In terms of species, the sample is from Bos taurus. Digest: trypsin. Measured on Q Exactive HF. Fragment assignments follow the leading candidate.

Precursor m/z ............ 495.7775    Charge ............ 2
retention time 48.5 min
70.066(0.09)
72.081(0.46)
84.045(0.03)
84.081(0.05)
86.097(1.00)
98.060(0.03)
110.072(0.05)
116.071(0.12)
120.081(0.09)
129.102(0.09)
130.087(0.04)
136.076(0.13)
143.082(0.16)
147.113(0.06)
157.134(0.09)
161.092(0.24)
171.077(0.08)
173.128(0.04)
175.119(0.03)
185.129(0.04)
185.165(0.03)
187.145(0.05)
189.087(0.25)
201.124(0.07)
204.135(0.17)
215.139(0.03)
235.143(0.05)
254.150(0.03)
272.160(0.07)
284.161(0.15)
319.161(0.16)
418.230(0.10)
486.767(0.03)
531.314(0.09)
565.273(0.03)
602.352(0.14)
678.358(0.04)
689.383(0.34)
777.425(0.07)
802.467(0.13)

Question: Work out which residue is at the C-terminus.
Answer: K, that is, lysine.

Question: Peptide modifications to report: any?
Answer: No reportable modification.

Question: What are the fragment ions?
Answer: immonium V at 72.08, immonium K-NH3 at 84.08, immonium L/I at 86.10, y1-H2O at 129.10, y1-NH3 at 130.09, y1 at 147.11, internal IS-CO at 173.13, a2 at 187.15, internal IS at 201.12, y2 at 204.14, b2 at 215.14, internal VAT-H2O at 254.15, internal VAT at 272.16, b3-H2O at 284.16, y3 at 319.16, y4 at 418.23, precursor-H2O++ at 486.77, y7 at 689.38

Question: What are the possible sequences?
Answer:
1) TISVATVDGK | probable

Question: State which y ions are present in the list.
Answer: y1, y2, y3, y4 and y7.

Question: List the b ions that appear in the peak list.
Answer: b2.

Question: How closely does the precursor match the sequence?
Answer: Calc. m/z 495.7769, error +1.1 ppm.